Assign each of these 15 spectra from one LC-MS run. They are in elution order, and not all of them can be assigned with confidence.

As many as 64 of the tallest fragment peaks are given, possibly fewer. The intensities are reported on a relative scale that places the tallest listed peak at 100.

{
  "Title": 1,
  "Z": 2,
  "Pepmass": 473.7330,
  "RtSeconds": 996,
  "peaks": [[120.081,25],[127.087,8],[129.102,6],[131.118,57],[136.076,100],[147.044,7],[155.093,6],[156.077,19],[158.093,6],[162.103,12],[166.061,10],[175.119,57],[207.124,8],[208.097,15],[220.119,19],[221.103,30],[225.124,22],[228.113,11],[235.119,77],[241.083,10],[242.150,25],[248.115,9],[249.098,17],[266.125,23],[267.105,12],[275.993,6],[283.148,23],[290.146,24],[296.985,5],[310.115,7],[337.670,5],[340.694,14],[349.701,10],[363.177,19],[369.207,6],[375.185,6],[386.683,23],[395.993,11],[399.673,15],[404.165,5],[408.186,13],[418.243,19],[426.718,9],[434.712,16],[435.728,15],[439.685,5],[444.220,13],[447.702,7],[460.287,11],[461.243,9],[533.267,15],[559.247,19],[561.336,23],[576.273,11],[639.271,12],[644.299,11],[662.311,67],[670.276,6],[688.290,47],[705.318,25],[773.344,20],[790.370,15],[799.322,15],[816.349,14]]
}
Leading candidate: (carb)-LQEDKDR
ID confidence: tentative, 55%
Other candidates: LQEDK(carb)DR (doubtful, 30%); something unlisted (doubtful, 15%)
From protein: Glucosidase (GCM10007049_19030, A0A918PXR5)
Residues: 8-14
Peaks accounted for (best match): 129.102 = a1 | 158.093 = y1-17 | 175.119 = y1 | 290.146 = y2 | 418.243 = y3 | 533.267 = y4 | 644.299 = y5-18 | 662.311 = y5 | 773.344 = y6-17 | 790.370 = y6

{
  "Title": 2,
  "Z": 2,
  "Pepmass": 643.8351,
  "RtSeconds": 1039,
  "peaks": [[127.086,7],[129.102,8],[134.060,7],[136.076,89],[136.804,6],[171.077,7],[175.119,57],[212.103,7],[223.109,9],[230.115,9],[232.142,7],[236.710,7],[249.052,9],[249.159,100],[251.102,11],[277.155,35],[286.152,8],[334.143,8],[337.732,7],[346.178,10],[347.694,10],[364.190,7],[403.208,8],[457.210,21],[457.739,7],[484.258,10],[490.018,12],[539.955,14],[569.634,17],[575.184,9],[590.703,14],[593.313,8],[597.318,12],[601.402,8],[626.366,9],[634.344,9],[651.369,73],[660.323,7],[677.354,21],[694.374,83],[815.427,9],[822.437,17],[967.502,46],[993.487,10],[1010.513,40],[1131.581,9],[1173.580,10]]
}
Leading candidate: IYSTQPNHK(carb)R
ID confidence: fairly confident, 85%
Other candidates: something unlisted (doubtful, 15%)
Elemental formula: C55H87N19O17
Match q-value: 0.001
From protein: Membrane protein (GCM10007049_20850, A0A918PZT5)
Residues: 394-403
Peaks accounted for: 136.076 = imm Y | 175.119 = y1 | 212.103 = internal PN | 223.109 = internal YS-28 | 230.115 = internal TQ | 249.159 = a2 | 251.102 = internal YS | 277.155 = b2 | 346.178 = b3-18 | 347.694 = y5^2 | 364.190 = b3 | 403.208 = y6-17^2 | 597.318 = y4 | 677.354 = y5-17 | 694.374 = y5 | 822.437 = y6 | 993.487 = y8-17 | 1010.513 = y8 | 1173.580 = y9

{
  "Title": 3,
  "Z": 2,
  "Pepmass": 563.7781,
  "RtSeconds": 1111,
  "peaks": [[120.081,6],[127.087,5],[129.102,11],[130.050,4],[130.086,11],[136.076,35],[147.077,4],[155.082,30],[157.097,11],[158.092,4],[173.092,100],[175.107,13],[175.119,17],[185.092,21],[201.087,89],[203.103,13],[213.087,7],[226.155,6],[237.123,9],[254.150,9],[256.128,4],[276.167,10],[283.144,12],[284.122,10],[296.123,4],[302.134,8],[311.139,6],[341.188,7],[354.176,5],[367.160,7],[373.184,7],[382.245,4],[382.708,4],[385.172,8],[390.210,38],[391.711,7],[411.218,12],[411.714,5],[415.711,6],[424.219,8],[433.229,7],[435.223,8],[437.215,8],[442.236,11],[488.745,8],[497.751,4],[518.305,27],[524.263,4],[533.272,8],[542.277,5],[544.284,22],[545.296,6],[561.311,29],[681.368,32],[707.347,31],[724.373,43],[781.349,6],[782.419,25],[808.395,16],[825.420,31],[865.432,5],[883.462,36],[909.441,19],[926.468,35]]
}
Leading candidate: AETTYK(carb)NTR
ID confidence: fairly confident, 90%
Elemental formula: C46H75N15O18
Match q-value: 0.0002
From protein: Ligand-gated channel (GCM10007049_12060, A0A918PTV3)
Residues: 99-107
Peaks accounted for: 136.076 = imm Y | 158.092 = y1-17 | 173.092 = a2 | 175.107 = internal TT-28 | 175.119 = y1 | 185.092 = internal TT-18 | 201.087 = b2 | 203.103 = internal TT | 276.167 = y2 | 284.122 = b3-18 | 302.134 = b3 | 354.176 = y5-17^2 | 373.184 = y3-17 | 385.172 = b4-18 | 390.210 = y3 | 544.284 = y4-17 | 561.311 = y4 | 707.347 = y5-17 | 724.373 = y5 | 808.395 = y6-17 | 825.420 = y6 | 909.441 = y7-17 | 926.468 = y7

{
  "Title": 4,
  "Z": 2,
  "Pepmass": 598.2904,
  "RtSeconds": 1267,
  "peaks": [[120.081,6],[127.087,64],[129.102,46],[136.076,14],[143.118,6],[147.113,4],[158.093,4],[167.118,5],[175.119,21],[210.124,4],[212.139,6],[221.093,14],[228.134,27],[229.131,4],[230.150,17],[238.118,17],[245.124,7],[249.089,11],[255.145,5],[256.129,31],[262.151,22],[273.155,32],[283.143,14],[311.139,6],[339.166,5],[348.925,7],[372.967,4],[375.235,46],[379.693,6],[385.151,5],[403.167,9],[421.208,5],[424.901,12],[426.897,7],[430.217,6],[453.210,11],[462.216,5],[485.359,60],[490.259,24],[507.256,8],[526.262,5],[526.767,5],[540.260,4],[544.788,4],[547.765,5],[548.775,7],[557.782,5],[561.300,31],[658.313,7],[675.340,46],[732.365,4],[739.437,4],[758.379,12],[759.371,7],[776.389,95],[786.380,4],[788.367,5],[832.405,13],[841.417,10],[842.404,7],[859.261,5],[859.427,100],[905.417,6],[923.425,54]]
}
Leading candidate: TK(carb)M(ox)TNADLSR
ID confidence: fairly confident, 90%
Elemental formula: C46H82N16O19S
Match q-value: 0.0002
From protein: Ras2 (PTSG_04610, F2U7X6)
Residues: 289-298
Peaks accounted for: 158.093 = y1-17 | 175.119 = y1 | 221.093 = internal M(ox)T-28 | 245.124 = y2-17 | 249.089 = internal M(ox)T | 255.145 = b2-18 | 256.129 = b2-17 | 262.151 = y2 | 273.155 = b2 | 375.235 = y3 | 379.693 = y7-18^2 | 403.167 = b3-17 | 430.217 = y8-64^2 | 453.210 = y8-18^2 | 462.216 = y8^2 | 490.259 = y4 | 547.765 = y9^2 | 561.300 = y5 | 658.313 = y6-17 | 675.340 = y6 | 758.379 = y7-18 | 776.389 = y7 | 859.427 = y8-64 | 905.417 = y8-18 | 923.425 = y8

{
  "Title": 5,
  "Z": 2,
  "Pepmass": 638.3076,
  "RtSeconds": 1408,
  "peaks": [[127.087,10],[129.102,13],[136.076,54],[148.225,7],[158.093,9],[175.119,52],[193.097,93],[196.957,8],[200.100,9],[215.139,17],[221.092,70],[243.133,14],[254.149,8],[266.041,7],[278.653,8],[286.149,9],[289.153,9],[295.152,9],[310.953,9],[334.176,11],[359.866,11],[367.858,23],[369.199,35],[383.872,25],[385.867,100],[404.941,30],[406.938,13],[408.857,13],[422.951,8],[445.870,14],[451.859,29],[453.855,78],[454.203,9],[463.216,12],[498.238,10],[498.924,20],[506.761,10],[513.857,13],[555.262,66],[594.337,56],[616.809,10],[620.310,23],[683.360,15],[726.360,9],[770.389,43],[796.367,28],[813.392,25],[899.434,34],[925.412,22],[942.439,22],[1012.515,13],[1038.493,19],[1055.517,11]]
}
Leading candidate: GYLESK(carb)GEGHR
ID confidence: fairly confident, 90%
Elemental formula: C53H82N18O19
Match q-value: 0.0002
From protein: Glycine cleavage system P protein (PTSG_07738, F2UHM6)
Residues: 610-620
Peaks accounted for: 136.076 = imm Y | 158.093 = y1-17 | 175.119 = y1 | 193.097 = a2 | 215.139 = internal LE-28 | 221.092 = b2 | 243.133 = internal LE | 295.152 = y2-17 | 334.176 = b3 | 369.199 = y3 | 454.203 = b8^2 | 463.216 = b4 | 498.238 = y4 | 555.262 = y5 | 726.360 = y6 | 796.367 = y7-17 | 813.392 = y7 | 925.412 = y8-17 | 942.439 = y8 | 1038.493 = y9-17 | 1055.517 = y9

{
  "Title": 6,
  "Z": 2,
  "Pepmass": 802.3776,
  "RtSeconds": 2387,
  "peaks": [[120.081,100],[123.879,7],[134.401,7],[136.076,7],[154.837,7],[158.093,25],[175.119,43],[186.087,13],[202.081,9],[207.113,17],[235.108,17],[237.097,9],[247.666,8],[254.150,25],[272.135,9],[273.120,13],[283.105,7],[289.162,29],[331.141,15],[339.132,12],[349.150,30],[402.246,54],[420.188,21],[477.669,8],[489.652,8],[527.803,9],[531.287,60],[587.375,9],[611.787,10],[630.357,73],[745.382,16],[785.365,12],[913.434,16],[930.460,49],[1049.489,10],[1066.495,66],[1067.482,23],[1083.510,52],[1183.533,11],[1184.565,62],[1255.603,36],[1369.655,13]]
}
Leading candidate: FSNATH(ox)QGDVELNR
ID confidence: fairly confident, 90%
Elemental formula: C66H102N22O25
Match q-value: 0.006
From protein: 3-hydroxyacyl-CoA dehydrogenase (GCM10007049_11080, A0A918PRJ7)
Residues: 636-649
Peaks accounted for: 120.081 = imm F | 158.093 = y1-17 | 175.119 = y1 | 186.087 = internal NA | 202.081 = internal SN | 207.113 = a2 | 235.108 = b2 | 272.135 = y2-17 | 273.120 = internal SNA | 289.162 = y2 | 331.141 = b3-18 | 349.150 = b3 | 402.246 = y3 | 420.188 = b4 | 531.287 = y4 | 630.357 = y5 | 745.382 = y6 | 913.434 = y8-17 | 930.460 = y8 | 1066.495 = y9-17 | 1083.510 = y9 | 1184.565 = y10 | 1255.603 = y11 | 1369.655 = y12

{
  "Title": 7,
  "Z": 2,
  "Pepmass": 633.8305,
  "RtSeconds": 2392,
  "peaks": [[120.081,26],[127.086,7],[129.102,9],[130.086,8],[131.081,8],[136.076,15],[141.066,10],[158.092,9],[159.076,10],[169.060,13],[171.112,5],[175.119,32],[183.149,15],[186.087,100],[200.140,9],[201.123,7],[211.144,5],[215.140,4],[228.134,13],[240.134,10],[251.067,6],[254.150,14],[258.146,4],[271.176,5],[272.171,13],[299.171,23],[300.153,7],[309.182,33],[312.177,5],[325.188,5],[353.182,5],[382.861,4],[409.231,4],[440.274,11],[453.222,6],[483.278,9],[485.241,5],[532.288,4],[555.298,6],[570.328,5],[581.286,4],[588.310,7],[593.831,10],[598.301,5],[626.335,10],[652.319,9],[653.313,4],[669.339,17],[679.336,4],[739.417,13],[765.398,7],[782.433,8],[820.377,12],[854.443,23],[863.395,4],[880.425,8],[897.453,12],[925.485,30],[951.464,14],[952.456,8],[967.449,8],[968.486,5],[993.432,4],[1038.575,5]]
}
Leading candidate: ANIADLADK(carb)HR
ID confidence: fairly confident, 90%
Elemental formula: C52H87N19O18
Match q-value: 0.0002
From protein: Aconitate hydratase, mitochondrial (PTSG_09116, F2UMS1)
Residues: 311-321
Peaks accounted for: 158.092 = a2 | 169.060 = b2-17 | 175.119 = y1 | 186.087 = b2 | 200.140 = internal NI-28 | 228.134 = internal NI | 271.176 = a3 | 299.171 = b3 | 300.153 = internal IAD | 312.177 = y2 | 353.182 = b4-17 | 483.278 = y3 | 485.241 = b5 | 532.288 = y9-18^2 | 581.286 = b6-17 | 598.301 = y4 | 652.319 = b7-17 | 669.339 = y5 | 765.398 = y6-17 | 782.433 = y6 | 880.425 = y7-17 | 897.453 = y7 | 951.464 = y8-17 | 968.486 = y8

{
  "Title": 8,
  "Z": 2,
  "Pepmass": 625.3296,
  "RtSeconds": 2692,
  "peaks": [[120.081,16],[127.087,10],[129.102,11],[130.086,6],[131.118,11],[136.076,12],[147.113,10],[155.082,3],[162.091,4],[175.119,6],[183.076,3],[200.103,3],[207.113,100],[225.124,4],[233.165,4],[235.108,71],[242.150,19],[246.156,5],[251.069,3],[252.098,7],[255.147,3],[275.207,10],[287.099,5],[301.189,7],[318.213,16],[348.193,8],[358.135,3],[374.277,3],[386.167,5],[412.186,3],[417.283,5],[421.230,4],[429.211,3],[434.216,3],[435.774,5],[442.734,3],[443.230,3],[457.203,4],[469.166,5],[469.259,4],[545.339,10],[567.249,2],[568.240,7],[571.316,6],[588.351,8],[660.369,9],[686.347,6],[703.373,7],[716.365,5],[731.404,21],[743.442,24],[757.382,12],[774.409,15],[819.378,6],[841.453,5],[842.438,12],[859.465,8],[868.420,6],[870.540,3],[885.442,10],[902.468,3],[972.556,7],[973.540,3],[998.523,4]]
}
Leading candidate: SFLQADGNVK(carb)K
ID confidence: fairly confident, 90%
Elemental formula: C54H88N16O18
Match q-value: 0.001
Peaks accounted for: 120.081 = imm F | 129.102 = y1-18 | 130.086 = y1-17 | 147.113 = y1 | 200.103 = internal QA | 207.113 = a2 | 235.108 = b2 | 242.150 = internal LQ | 287.099 = internal DGN | 301.189 = y2-17 | 318.213 = y2 | 348.193 = b3 | 358.135 = internal ADGN | 386.167 = internal DGNV | 417.283 = y3 | 442.734 = y8-18^2 | 443.230 = y8-17^2 | 571.316 = y5-17 | 588.351 = y5 | 686.347 = y6-17 | 703.373 = y6 | 757.382 = y7-17 | 774.409 = y7 | 885.442 = y8-17 | 902.468 = y8 | 998.523 = y9-17

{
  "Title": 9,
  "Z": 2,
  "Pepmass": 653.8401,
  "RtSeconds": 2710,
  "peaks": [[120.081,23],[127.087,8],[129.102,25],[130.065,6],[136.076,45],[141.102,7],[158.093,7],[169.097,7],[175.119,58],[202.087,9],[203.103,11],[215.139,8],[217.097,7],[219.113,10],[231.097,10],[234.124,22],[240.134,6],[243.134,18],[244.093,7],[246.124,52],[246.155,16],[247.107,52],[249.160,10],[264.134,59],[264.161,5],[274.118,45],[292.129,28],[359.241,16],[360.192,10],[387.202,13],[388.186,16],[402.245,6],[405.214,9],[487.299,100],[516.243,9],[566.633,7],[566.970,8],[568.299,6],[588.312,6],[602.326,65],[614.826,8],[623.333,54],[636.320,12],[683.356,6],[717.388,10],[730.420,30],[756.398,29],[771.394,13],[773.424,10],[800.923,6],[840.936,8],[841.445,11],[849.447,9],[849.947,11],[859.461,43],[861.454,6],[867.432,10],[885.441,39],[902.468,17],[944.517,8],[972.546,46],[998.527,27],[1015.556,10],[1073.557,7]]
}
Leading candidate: QYIEK(carb)DGALAR
ID confidence: fairly confident, 90%
Elemental formula: C56H91N17O19
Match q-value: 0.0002
Peaks accounted for: 136.076 = imm Y | 158.093 = y1-17 | 175.119 = y1 | 215.139 = internal IE-28 | 243.134 = internal IE | 244.093 = internal DGA | 246.155 = y2 | 264.134 = a2 | 274.118 = b2-18 | 292.129 = b2 | 359.241 = y3 | 387.202 = b3-18 | 388.186 = b3-17 | 405.214 = b3 | 487.299 = y5 | 516.243 = b4-18 | 602.326 = y6 | 756.398 = y7-17 | 773.424 = y7 | 885.441 = y8-17 | 902.468 = y8 | 998.527 = y9-17 | 1015.556 = y9

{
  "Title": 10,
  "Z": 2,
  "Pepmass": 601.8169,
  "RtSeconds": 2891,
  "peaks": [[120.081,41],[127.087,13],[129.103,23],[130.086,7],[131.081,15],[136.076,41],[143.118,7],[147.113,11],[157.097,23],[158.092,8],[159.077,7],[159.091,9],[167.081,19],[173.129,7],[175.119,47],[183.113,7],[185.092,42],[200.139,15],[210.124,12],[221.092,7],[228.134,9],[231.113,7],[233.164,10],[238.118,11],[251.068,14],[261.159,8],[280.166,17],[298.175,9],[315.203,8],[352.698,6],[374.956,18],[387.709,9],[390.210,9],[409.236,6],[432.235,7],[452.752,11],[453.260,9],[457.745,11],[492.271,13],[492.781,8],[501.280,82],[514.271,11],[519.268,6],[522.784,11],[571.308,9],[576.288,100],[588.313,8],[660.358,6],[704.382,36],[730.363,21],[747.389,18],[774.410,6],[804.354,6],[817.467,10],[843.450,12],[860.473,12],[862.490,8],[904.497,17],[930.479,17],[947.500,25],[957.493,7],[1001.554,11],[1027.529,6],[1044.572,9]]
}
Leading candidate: no confident match

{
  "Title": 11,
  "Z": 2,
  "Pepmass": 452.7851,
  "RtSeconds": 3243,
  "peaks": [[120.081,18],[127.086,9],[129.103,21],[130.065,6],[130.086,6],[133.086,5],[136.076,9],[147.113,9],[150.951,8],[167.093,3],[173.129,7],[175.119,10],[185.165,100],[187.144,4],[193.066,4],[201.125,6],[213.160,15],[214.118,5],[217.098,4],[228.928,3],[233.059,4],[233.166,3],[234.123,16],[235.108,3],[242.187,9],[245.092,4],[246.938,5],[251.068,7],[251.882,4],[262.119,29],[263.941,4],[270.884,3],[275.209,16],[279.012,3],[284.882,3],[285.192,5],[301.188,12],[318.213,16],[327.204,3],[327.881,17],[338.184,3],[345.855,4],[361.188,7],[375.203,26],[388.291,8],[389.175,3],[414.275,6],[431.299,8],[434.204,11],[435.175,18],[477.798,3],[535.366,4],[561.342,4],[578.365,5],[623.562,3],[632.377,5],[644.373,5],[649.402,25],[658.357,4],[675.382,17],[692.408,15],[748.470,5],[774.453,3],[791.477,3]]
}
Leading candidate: LVNFLK(carb)K
ID confidence: fairly confident, 90%
Elemental formula: C43H73N11O10
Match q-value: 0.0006
Peaks accounted for: 120.081 = imm F | 129.103 = y1-18 | 130.086 = y1-17 | 147.113 = y1 | 185.165 = a2 | 213.160 = b2 | 301.188 = y2-17 | 318.213 = y2 | 327.204 = b3 | 361.188 = internal VNF | 375.203 = internal NFL | 414.275 = y3-17 | 431.299 = y3 | 561.342 = y4-17 | 578.365 = y4 | 675.382 = y5-17 | 692.408 = y5 | 774.453 = y6-17 | 791.477 = y6

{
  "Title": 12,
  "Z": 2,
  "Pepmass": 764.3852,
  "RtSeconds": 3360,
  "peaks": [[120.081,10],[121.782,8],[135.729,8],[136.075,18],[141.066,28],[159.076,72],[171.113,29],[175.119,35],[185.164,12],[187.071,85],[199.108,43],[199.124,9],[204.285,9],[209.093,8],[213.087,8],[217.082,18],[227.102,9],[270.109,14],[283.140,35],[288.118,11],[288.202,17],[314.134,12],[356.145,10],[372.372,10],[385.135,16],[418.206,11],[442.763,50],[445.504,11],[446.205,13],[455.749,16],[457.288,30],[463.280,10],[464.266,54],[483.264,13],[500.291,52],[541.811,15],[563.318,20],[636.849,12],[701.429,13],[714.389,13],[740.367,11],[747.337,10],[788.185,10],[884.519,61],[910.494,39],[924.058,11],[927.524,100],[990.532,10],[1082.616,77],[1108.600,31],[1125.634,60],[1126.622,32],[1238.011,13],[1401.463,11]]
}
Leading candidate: GETDPTPEEK(carb)LLR
ID confidence: fairly confident, 90%
Elemental formula: C64H106N18O25
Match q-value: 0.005
Peaks accounted for: 159.076 = a2 | 171.113 = internal PT-28 | 175.119 = y1 | 187.071 = b2 | 199.108 = internal PT | 209.093 = internal PE-18 | 213.087 = internal DP | 217.082 = internal TD | 227.102 = internal PE | 270.109 = b3-18 | 288.118 = b3 | 288.202 = y2 | 314.134 = internal TDP | 356.145 = internal PEE | 385.135 = b4-18 | 455.749 = y7-17^2 | 464.266 = y7^2 | 563.318 = y9^2 | 701.429 = y5 | 910.494 = y7-17 | 927.524 = y7 | 1108.600 = y9-17 | 1125.634 = y9

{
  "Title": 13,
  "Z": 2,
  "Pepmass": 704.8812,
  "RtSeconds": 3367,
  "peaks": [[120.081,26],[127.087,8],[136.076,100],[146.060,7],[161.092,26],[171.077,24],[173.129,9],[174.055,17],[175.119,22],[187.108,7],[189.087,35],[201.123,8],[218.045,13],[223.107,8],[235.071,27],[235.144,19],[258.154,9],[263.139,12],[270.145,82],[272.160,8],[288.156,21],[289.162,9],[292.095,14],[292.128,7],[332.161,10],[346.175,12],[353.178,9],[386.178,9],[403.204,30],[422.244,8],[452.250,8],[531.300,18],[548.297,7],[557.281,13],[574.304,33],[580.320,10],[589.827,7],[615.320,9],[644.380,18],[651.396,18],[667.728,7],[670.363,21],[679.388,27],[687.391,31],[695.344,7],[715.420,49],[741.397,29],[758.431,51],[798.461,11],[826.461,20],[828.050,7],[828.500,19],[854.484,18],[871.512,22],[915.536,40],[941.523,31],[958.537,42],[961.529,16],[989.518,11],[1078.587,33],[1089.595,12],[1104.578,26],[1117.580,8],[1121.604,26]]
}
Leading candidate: TSVYSLALK(carb)NGGR
ID confidence: fairly confident, 90%
Elemental formula: C60H101N19O20
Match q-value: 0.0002
From protein: Aminopeptidase (PTSG_02947, F2U3T3)
Residues: 707-719
Peaks accounted for: 136.076 = imm Y | 161.092 = a2 | 171.077 = b2-18 | 173.129 = internal SL-28 | 175.119 = y1 | 187.108 = internal SV | 189.087 = b2 | 201.123 = internal SL | 235.144 = internal VY-28 | 263.139 = internal VY | 270.145 = b3-18 | 272.160 = internal SLA | 288.156 = b3 | 289.162 = y3 | 386.178 = y4-17 | 403.204 = y4 | 557.281 = y5-17 | 574.304 = y5 | 670.363 = y6-17 | 687.391 = y6 | 741.397 = y7-17 | 758.431 = y7 | 854.484 = y8-17 | 871.512 = y8 | 941.523 = y9-17 | 958.537 = y9 | 989.518 = b9-17 | 1104.578 = y10-17 | 1121.604 = y10

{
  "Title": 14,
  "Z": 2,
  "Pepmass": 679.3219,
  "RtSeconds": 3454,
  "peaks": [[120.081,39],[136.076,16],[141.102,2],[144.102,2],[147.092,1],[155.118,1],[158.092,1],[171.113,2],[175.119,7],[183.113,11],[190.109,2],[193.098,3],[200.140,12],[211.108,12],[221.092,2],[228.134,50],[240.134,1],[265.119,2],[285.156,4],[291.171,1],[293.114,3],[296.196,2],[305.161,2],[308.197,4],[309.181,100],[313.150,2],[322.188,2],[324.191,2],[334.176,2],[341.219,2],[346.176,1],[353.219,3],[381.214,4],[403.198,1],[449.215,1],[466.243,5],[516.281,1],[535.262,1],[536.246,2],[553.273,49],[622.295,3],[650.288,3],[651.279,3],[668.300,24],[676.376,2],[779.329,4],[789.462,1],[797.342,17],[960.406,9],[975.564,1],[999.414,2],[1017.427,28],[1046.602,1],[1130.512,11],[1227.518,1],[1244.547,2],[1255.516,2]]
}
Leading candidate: LNLGYEN(deam)SGSFR
ID confidence: confident, 99%
Elemental formula: C59H88N16O21
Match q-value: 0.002
From protein: Ligand-gated channel (GCM10007049_12060, A0A918PTV3)
Residues: 263-274
Peaks accounted for: 120.081 = imm F | 136.076 = imm Y | 158.092 = y1-17 | 171.113 = internal LG | 175.119 = y1 | 193.098 = internal GY-28 | 200.140 = a2 | 211.108 = b2-17 | 221.092 = internal GY | 228.134 = b2 | 265.119 = internal YE-28 | 285.156 = internal NLG | 293.114 = internal YE | 305.161 = y2-17 | 322.188 = y2 | 324.191 = b3-17 | 334.176 = internal LGY | 341.219 = b3 | 381.214 = b4-17 | 449.215 = y4-17 | 466.243 = y4 | 535.262 = y5-18 | 536.246 = y5-17 | 553.273 = y5 | 650.288 = y6-18 | 651.279 = y6-17 | 668.300 = y6 | 779.329 = y7-18 | 797.342 = y7 | 960.406 = y8 | 999.414 = y9-18 | 1017.427 = y9 | 1130.512 = y10 | 1227.518 = y11-17 | 1244.547 = y11

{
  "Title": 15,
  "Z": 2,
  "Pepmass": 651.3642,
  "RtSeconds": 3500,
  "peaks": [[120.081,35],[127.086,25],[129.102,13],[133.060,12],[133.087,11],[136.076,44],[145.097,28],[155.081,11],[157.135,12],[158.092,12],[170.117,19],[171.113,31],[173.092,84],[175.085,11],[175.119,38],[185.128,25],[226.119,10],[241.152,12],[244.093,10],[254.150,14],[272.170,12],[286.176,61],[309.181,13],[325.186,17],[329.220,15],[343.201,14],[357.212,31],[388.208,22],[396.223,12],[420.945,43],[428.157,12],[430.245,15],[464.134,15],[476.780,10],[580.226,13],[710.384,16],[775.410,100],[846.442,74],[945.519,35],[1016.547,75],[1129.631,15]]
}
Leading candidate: TAIAVAPVTTW(ox)R
ID confidence: leaning, 75%
Other candidates: something unlisted (doubtful, 25%)
Peaks accounted for: 145.097 = a2 | 155.081 = b2-18 | 157.135 = internal AI-28 | 158.092 = y1-17 | 171.113 = internal AV | 173.092 = b2 | 175.119 = y1 | 185.128 = internal AI | 286.176 = b3 | 329.220 = a4 | 357.212 = b4 | 388.208 = y6^2 | 775.410 = y6 | 846.442 = y7 | 945.519 = y8 | 1016.547 = y9 | 1129.631 = y10

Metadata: Photoaffinity probe (7.5 µM) labelling with UV crosslinking, then click chemistry to biotin-TAMRA. Streptavidin enrichment with on-bead trypsin/Lys-C digestion, or in-gel digestion. Nano-LC on a 50 cm C18 column, DDA on Q Exactive Plus/HF. Proteolytic enzyme: trypsin.